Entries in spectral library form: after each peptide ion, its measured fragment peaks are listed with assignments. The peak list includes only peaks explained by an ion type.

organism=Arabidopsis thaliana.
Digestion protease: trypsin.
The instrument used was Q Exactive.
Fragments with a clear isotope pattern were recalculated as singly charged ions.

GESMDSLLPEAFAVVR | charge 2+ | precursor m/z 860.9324
1201.690 82 = y11,
1114.653 72 = y10,
1001.573 316 = y9,
888.489 999 = y8,
815.359 24 = b8-H2O,
662.394 29 = y6,
334.105 15 = int SMD,
274.102 36 = b3,
219.079 10 = int SM,
175.118 20 = y1
Probability: 99%

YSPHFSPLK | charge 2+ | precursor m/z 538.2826
1075.552 38 = p,
825.458 999 = y7,
728.406 545 = y6,
719.310 50 = b6,
679.352 69 = int PHFSPL,
591.348 224 = y5,
469.218 75 = int SPHF,
456.748 33 = y8++,
444.280 92 = y4,
404.228 32 = y7-H2O++,
357.248 92 = y3,
251.102 70 = b2,
235.118 152 = int PH,
223.107 129 = a2,
207.123 29 = int PH-CO,
147.112 135 = y1,
136.075 170 = imm(Y),
130.086 66 = y1-NH3,
129.102 109 = y1-H2O,
120.080 38 = imm(F)
Probability: 99%

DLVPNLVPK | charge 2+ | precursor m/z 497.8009
766.478 108 = y7,
667.410 999 = y6,
424.253 492 = int LVPN,
383.743 29 = y7++,
343.232 39 = y3,
328.185 43 = b3,
325.185 631 = int PNL,
310.211 220 = int LVP,
244.164 248 = y2,
229.117 786 = b2,
226.154 33 = y2-H2O,
212.102 178 = int PN,
201.122 949 = a2,
197.127 85 = int VP,
147.112 39 = y1,
129.102 154 = y1-H2O
Probability: 99%